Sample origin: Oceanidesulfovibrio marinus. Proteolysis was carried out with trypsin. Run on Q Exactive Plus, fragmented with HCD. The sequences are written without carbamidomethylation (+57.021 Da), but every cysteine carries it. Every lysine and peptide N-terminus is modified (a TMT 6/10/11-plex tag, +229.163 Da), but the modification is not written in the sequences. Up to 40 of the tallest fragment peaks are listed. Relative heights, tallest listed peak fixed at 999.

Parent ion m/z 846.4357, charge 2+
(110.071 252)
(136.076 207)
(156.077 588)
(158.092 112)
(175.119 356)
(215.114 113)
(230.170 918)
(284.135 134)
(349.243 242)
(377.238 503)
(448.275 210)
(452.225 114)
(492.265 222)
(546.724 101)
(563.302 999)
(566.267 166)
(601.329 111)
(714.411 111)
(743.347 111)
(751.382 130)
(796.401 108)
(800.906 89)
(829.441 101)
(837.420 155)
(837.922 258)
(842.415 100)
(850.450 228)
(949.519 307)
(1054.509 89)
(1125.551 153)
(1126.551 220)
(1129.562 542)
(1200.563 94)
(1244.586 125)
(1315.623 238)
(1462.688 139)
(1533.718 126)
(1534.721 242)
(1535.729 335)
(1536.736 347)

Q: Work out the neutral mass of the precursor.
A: 1690.857 Da, the result of (m/z minus 1.00728) times 2.

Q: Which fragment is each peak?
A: 175.119 is y1+ +R; 452.225 is y4+ +GYG; 743.347 is y6+ +YQ; 842.415 is y7+ +V; 1129.562 is y10+ +STV; 1244.586 is y11+ +D; 1315.623 is y12+ +A; 377.238 is b1+ +F; 448.275 is b2+ +A; 563.302 is b3+ +D; 751.382 is b5+ +ST; 850.450 is b6+ +V; 949.519 is b7+ +V; 158.092 is y1-NH3+; 215.114 is y2-NH3+; 349.243 is a1+; 837.420 is precursor-H2O++; 837.922 is precursor-NH3++; 136.076 is imm Y; 230.170 is cleaved tag

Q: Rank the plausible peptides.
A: FADSTVVYQGYGR
Confidence: almost certain
Not ruled out: none close

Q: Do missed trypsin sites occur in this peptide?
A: No, none.

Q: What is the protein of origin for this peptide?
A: Thymidylate kinase (tmk, A0ABX6NF78), residues 94 to 106.

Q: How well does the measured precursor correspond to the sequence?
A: Since the calculated m/z is 846.4332, the error works out to +3.0 ppm.